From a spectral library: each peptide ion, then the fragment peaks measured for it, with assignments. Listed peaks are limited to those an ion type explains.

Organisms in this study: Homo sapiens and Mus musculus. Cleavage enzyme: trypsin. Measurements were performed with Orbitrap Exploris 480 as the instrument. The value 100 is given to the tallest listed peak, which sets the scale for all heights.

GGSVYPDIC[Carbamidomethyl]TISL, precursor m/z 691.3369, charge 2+
132.102|56 "y1";
133.043|16 "immonium C(cam)";
136.075|41 "immonium Y";
184.071|17 "b3-H2O";
201.123|25 "y2-H2O";
202.082|17 "b3";
219.133|100 "y2";
273.155|20 "a4";
283.140|35 "b4-H2O";
301.150|18 "b4";
326.170|43 "internal PDI";
357.158|24 "internal IC[Carbamidomethyl]T-H2O";
375.169|13 "internal IC[Carbamidomethyl]T";
376.150|8 "internal YPD";
436.219|20 "a5";
446.202|14 "b5-H2O";
464.214|8 "b5";
486.201|21 "internal PDIC[Carbamidomethyl]";
489.235|9 "internal YPDI";
587.249|20 "internal PDIC[Carbamidomethyl]T";
658.284|4 "b7-H2O";
700.330|5 "internal PDIC[Carbamidomethyl]TI";
761.381|4 "a8";
771.366|3 "b8-H2O";
789.378|4 "b8";
918.459|4 "y8";
1032.441|4 "b10-H2O"
P(correct): 99%

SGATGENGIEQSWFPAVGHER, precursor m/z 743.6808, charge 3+
120.081|30 "immonium F";
141.102|5 "internal PA-CO";
145.061|18 "b2";
159.091|49 "immonium W";
169.097|7 "internal PA";
175.119|8 "y1";
212.103|3 "internal GAT-H2O";
216.098|16 "b3";
230.113|3 "internal GAT";
240.098|4 "internal EQ-H2O";
246.123|3 "internal SW-CO";
258.108|3 "internal EQ";
274.118|4 "internal SW";
285.156|4 "internal NGI";
299.135|3 "b4-H2O";
304.160|2 "y2";
317.146|5 "b4";
356.155|2 "b5-H2O";
358.135|2 "internal GENG";
383.204|21 "y7²⁺";
441.220|3 "y3";
456.738|5 "y8²⁺";
481.214|2 "y4-NH3";
485.198|3 "b6-H2O";
498.242|17 "y4";
503.210|2 "b6";
591.291|2 "internal PAVGHE";
597.310|12 "y5";
656.260|2 "b8-H2O";
668.347|12 "y6";
674.273|3 "b8";
748.374|6 "y7-NH3";
765.399|100 "y7";
769.350|3 "b9-H2O";
770.336|2 "b9-NH3";
787.357|3 "b9";
895.442|2 "y8-NH3";
898.390|3 "b10-H2O";
912.467|25 "y8";
916.391|3 "b10";
1098.550|10 "y9";
1113.476|4 "b12-H2O";
1131.495|3 "b12";
1185.579|12 "y10";
1296.612|1 "y11-NH3";
1313.637|5 "y11";
1442.684|6 "y12"
P(correct): 99%

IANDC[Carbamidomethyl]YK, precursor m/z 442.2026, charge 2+
129.102|100 "y1-H2O";
130.086|24 "y1-NH3";
133.043|14 "immonium C(cam)";
136.076|28 "immonium Y";
147.113|35 "y1";
157.133|57 "a2";
185.128|21 "b2";
301.114|16 "internal AND";
310.176|31 "y2";
390.108|24 "internal NDC[Carbamidomethyl]";
461.145|9 "internal ANDC[Carbamidomethyl]";
470.207|28 "y3";
585.234|18 "y4";
682.251|12 "y5-NH3";
699.276|41 "y5";
753.286|6 "y6-NH3";
770.313|77 "y6"
P(correct): 99%

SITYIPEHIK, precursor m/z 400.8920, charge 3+
129.102|76 "y1-H2O";
130.086|13 "y1-NH3";
136.075|22 "immonium Y";
147.112|27 "y1";
173.128|100 "a2";
201.123|13 "b2";
312.179|7 "y5²⁺";
364.161|22 "internal PEH";
397.255|14 "y3";
477.245|12 "internal IPEH";
508.286|2 "y4-H2O";
526.298|4 "y4";
623.351|38 "y5";
718.424|1 "y6-H2O";
736.435|9 "y6"
P(correct): 99%

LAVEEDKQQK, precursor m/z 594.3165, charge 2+
129.102|33 "y1-H2O";
130.086|13 "y1-NH3";
143.118|28 "internal AV-CO";
147.113|21 "y1";
157.133|70 "a2";
171.113|13 "internal AV";
185.128|100 "b2";
201.123|21 "internal VE-CO";
229.118|22 "internal VE";
244.129|9 "internal DK";
257.160|9 "y2-H2O";
258.144|12 "y2-NH3";
275.171|8 "y2";
284.196|11 "b3";
300.155|4 "internal AVE";
355.161|5 "internal EDK-H2O";
373.173|4 "internal EDK";
379.195|5 "y6-H2O²⁺";
385.219|12 "y3-H2O";
386.201|16 "y3-NH3";
388.201|4 "y6²⁺";
403.230|12 "y3";
443.717|17 "y7-H2O²⁺";
452.722|15 "y7²⁺";
473.188|3 "internal VEED";
501.230|4 "internal EDKQ";
502.214|4 "internal EEDK";
502.256|30 "y8²⁺";
531.324|26 "y4";
537.775|25 "y9²⁺";
646.352|24 "y5";
757.383|10 "y6-H2O";
775.393|43 "y6";
886.425|20 "y7-H2O";
904.435|72 "y7";
985.491|3 "y8-H2O";
1003.505|36 "y8";
1057.521|3 "y9-NH3";
1074.542|14 "y9"
P(correct): 99%